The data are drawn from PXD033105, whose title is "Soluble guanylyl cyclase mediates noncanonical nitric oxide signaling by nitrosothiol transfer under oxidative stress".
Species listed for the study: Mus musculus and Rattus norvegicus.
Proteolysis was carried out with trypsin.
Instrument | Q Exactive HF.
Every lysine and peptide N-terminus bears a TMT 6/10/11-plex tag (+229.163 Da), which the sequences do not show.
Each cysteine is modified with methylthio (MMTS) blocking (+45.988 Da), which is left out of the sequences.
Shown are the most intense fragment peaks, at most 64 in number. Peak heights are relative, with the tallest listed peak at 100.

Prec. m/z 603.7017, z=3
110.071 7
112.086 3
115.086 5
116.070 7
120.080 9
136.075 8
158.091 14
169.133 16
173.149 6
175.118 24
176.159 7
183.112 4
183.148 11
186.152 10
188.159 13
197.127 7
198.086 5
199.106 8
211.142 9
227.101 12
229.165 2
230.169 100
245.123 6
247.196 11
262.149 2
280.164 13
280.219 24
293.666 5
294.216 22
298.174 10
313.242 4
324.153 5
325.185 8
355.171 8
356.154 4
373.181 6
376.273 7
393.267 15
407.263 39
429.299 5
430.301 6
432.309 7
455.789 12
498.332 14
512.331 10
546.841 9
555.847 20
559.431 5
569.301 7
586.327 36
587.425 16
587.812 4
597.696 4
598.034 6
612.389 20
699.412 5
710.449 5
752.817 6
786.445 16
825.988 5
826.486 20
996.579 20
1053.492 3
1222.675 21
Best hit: KPEPLSIPVQSR
Posterior probability: 99%
Modifications: only the fixed ones
Calculated mass: 1808.0926 Da
Precursor error: -5.1 ppm
Share of listed intensity explained: 70%
Backbone bonds with an ion: 9 of 11
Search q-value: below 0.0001
Measured neutral mass: 1808.083 Da
Stretches of unproven order: P2-E3, P8-V9
Peaks accounted for: 112.086 [imm R-17] | 158.091 [y1-17] | 169.133 [internal PV-28] | 175.118 [y1] | 183.148 [internal PL-28] | 197.127 [internal PV] | 199.106 [internal PE-28] | 211.142 [internal PL] | 227.101 [internal PE] | 230.169 [cleaved tag] | 245.123 [y2-17] | 262.149 [y2] | 280.164 [internal PLS-18] | 293.666 [y5^2] | 294.216 [b1^2] | 298.174 [internal PLS] | 324.153 [internal PEP] | 325.185 [internal PVQ] | 373.181 [y3-17] | 407.263 [b3^2] | 455.789 [b4^2] | 512.331 [b5^2] | 546.841 [b6-18^2] | 555.847 [b6^2] | 559.431 [a1] | 569.301 [y5-17] | 586.327 [y5] | 587.425 [b1] | 597.696 [p-18^3] | 598.034 [p-18^3+i] | 612.389 [b7^2] | 699.412 [y6] | 710.449 [b9^2] | 786.445 [y7] | 996.579 [y9] | 1222.675 [y11]